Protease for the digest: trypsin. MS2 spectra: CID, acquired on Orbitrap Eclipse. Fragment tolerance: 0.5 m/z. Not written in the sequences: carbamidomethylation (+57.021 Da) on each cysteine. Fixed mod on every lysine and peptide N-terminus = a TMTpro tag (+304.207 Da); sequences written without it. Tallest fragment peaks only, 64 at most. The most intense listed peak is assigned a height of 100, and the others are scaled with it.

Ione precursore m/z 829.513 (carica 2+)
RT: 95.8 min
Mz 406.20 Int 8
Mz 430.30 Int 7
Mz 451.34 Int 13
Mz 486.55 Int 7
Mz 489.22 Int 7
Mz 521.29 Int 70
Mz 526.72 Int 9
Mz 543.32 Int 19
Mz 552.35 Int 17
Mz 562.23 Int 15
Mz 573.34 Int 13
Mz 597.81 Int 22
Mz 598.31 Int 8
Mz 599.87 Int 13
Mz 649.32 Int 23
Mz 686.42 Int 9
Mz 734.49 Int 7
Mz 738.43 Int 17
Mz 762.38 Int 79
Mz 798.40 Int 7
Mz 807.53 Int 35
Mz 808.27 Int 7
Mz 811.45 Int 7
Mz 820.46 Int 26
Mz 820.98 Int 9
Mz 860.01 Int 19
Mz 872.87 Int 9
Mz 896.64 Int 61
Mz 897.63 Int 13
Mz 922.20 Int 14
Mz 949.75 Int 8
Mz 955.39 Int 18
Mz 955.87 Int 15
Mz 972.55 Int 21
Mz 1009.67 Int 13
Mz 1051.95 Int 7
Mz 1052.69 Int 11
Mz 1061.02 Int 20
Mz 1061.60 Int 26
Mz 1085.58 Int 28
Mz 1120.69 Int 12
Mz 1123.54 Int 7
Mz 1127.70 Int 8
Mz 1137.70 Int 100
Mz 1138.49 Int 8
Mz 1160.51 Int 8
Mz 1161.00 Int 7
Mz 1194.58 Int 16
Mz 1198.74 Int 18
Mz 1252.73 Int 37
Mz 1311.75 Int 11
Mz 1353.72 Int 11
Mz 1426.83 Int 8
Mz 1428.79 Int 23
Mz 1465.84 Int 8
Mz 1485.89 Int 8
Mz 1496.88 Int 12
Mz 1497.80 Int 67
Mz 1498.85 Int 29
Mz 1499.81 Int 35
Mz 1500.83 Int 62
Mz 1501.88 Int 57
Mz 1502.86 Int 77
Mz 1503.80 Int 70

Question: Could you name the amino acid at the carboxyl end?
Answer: Arginine (R)

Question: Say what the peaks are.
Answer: 573.34: y5, 686.42: y6, 896.64: y8, 1009.67: y9, 1137.70: y10, 1252.73: y11, 406.20: b1, 521.29: b2, 649.32: b3, 762.38: b4, 972.55: b6, 1085.58: b7, 1198.74: b8, 1311.75: b9, 1120.69: y10-NH3, 1465.84: b11-H2O, 734.49: a4, 820.46: prec-H2O^2, 897.63: y8+i

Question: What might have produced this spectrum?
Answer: TDQLPIILLTAR
Reliability: 0.99
Other contenders: nothing close

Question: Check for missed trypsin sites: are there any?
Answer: Count: 0.

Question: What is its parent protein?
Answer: Putative two-component system response regulator (KY5_5036c, A0A291QEZ7), residues 73 to 84 (other genes whose proteins hold it: 1).

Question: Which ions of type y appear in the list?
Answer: y5, y6, y8, y9, y10 and y11.